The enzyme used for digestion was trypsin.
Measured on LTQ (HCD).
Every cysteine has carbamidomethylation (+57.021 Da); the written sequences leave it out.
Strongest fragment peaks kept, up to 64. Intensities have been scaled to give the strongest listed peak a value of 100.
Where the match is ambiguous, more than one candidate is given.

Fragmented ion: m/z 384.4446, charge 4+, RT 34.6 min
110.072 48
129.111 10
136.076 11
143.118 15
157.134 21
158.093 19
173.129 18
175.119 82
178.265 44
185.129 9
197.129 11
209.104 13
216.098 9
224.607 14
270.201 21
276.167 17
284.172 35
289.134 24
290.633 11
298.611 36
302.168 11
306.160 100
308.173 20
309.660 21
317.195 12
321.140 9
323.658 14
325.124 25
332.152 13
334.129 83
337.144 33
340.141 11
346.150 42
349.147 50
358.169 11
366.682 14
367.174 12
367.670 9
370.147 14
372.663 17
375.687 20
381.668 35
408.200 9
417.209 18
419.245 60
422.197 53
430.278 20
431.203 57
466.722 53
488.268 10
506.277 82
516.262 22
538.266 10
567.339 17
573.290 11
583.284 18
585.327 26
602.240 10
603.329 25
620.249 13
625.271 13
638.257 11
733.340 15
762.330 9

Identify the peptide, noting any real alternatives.
VAHGGSHSQAPSLMR
Conf.: 99%

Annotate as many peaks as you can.
Imm-H	110.072
a2	143.118
y1-NH3	158.093
y1	175.119
internal AH	209.104
internal SQ	216.098
y2-NH3	289.134
y5²⁺	302.168
y2	306.160
b3	308.173
b7²⁺	323.658
b8-H2O²⁺	358.169
b8²⁺	367.174
y3	419.245
b9-H2O²⁺	422.197
b9²⁺	431.203
b10²⁺	466.722
y4-H2O	488.268
y4	506.277
y5	603.329
b8	733.340

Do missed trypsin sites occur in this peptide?
The peptide contains none.

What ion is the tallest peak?
The m/z 306.160 peak is y2, meaning the last 2 residues (MR), charge 1+.